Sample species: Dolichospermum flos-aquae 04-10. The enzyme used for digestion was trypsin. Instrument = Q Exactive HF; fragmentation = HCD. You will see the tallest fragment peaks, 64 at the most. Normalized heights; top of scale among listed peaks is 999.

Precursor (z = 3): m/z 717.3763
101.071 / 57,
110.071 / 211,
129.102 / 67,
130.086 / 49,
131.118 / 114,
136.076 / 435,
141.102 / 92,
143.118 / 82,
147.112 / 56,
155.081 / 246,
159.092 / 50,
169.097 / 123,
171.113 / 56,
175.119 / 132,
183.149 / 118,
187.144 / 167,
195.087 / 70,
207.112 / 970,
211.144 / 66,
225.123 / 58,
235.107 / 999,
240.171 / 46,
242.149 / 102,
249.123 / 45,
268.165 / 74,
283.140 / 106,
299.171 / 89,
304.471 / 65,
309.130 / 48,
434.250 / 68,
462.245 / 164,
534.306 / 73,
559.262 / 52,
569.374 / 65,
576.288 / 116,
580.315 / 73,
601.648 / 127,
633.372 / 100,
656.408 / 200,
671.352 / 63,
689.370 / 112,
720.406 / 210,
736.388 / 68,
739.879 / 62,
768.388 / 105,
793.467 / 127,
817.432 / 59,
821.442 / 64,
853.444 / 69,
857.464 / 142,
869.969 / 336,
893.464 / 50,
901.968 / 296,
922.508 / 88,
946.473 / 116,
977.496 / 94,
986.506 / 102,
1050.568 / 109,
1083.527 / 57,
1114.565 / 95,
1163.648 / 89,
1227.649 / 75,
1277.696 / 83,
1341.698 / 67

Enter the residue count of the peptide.
The peptide has 19 residues.

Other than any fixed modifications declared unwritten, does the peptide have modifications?
Yes (oxidation on M17).

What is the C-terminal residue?
Arginine, written R.

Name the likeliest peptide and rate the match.
AYIPGIGHNLQEHSVVM(ox)IR
Probability: 99%

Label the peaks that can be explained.
y1 = 175.119; y4 = 534.306; y5 = 633.372; y6 = 720.406; y7 = 857.464; y8 = 986.506; y9 = 1114.565; y10 = 1227.649; y11 = 1341.698; y11^2 = 671.352; y12^2 = 739.879; y13^2 = 768.388; y15^2 = 853.444; y16^2 = 901.968; y16^3 = 601.648; b2 = 235.107; y5-64 = 569.374; y6-64 = 656.408; y7-64 = 793.467; y8-64 = 922.508; y9-64 = 1050.568; y10-64 = 1163.648; y11-64 = 1277.696; y13-64^2 = 736.388; y15-64^2 = 821.442; y16-64^2 = 869.969; a2 = 207.112; internal-GI-28 = 143.118; internal-PG = 155.081; internal-GI = 171.113; internal-IP-28 = 183.149; internal-GH = 195.087; internal-IP = 211.144; internal-LQ = 242.149; internal-IPG = 268.165; internal-GHN = 309.130; internal-PGIGH = 462.245; internal-PGIGHN = 576.288; imm(Q) = 101.071; imm(H) = 110.071; imm(Y) = 136.076